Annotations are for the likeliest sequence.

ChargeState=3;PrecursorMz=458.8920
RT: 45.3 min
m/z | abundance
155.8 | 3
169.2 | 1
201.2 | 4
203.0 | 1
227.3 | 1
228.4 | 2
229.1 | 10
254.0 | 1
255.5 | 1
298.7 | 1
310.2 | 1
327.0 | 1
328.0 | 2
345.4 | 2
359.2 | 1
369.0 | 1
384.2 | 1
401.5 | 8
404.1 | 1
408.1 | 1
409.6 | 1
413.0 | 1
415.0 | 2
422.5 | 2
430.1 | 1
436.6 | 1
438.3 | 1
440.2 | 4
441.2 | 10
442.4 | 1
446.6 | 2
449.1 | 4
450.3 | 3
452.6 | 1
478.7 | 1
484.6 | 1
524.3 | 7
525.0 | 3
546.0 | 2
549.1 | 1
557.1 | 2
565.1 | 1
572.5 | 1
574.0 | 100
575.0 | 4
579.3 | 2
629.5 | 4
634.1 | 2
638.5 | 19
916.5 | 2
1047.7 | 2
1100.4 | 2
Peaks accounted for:
401.5: y6 2+
916.5: y7
524.3: y8 2+
574.0: y9 2+
229.1: b2
629.5: y10-H2O 2+
441.2: b4-H2O
201.2: a2
638.5: y10 2+ or y5
442.4: b4-H2O M+1
Top hit: VEVMDYEAYKK
Probability: 0.99
Mass error: +0.3 ppm
Backbone bonds with an ion: 4 of 10
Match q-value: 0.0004
Organism: Eubacterium maltosivorans
Order not fixed by the main ion series: V1-E2, Y6-K11

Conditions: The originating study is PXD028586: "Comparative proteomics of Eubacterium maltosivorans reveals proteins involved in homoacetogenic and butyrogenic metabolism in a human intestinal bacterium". The specimen is from Eubacterium maltosivorans. The sample: material: cells; time: late exponential phase. The proteins had been digested by trypsin. Acquired on LTQ Orbitrap with CID. Fragment tolerance: 0.5 m/z.